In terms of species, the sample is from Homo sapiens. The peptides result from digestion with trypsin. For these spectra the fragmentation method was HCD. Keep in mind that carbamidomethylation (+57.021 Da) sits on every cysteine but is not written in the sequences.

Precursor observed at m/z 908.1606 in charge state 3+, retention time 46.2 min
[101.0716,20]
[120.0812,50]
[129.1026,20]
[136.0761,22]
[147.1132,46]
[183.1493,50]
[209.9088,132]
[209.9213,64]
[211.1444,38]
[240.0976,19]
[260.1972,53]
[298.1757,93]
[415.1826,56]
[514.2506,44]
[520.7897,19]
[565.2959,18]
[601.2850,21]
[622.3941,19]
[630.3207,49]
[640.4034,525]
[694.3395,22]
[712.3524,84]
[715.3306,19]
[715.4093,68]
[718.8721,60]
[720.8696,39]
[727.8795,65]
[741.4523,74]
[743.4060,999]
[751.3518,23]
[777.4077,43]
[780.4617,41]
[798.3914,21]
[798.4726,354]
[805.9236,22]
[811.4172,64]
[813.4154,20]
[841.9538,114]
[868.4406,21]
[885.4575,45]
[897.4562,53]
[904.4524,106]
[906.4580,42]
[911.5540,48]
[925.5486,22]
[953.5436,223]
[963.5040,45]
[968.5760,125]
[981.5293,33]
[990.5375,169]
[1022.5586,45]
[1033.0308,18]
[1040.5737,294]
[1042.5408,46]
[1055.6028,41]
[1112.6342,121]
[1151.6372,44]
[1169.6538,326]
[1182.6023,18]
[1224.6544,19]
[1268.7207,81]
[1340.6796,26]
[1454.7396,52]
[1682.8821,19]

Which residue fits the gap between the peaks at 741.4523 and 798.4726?
Delta = 57.0203; match: glycine (G) (residue mass 57.0215).

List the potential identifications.
SSRGELIPISPSTEVGGSGIGTPPSVLK [99%]

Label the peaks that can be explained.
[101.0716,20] unassigned
[120.0812,50] unassigned
[129.1026,20] y1-18
[136.0761,22] unassigned
[147.1132,46] y1
[183.1493,50] internal-IP-28
[209.9088,132] unassigned
[209.9213,64] unassigned
[211.1444,38] internal-IP
[240.0976,19] unassigned
[260.1972,53] y2
[298.1757,93] internal-PIS
[415.1826,56] internal-PSTE
[514.2506,44] internal-PSTEV
[520.7897,19] b10^2+
[565.2959,18] unassigned
[601.2850,21] unassigned
[622.3941,19] y6-18
[630.3207,49] b6
[640.4034,525] y6
[694.3395,22] unassigned
[712.3524,84] unassigned
[715.3306,19] unassigned
[715.4093,68] a7
[718.8721,60] b14-18^2+
[720.8696,39] unassigned
[727.8795,65] b14^2+
[741.4523,74] y7
[743.4060,999] b7
[751.3518,23] unassigned
[777.4077,43] b15^2+
[780.4617,41] y8-18
[798.3914,21] unassigned
[798.4726,354] y8
[805.9236,22] b16^2+
[811.4172,64] unassigned
[813.4154,20] unassigned
[841.9538,114] y18^2+
[868.4406,21] unassigned
[885.4575,45] y19^2+
[897.4562,53] b19-18^2+
[904.4524,106] unassigned
[906.4580,42] b19^2+
[911.5540,48] y9
[925.5486,22] a9
[953.5436,223] b9
[963.5040,45] unassigned
[968.5760,125] y10
[981.5293,33] y21-18^2+
[990.5375,169] y21^2+
[1022.5586,45] b10-18
[1033.0308,18] b22-18^2+
[1040.5737,294] b10
[1042.5408,46] unassigned
[1055.6028,41] y11
[1112.6342,121] y12
[1151.6372,44] y13-18
[1169.6538,326] y13
[1182.6023,18] b25^2+
[1224.6544,19] b12
[1268.7207,81] y14
[1340.6796,26] unassigned
[1454.7396,52] b14
[1682.8821,19] y18

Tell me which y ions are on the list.
y1, y2, y6, y7, y8, y9, y10, y11, y12, y13, y14, y18, y19 and y21.

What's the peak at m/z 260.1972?
m/z 260.1972 is identified as y2, representing the last 2 residues (LK), charge 1+.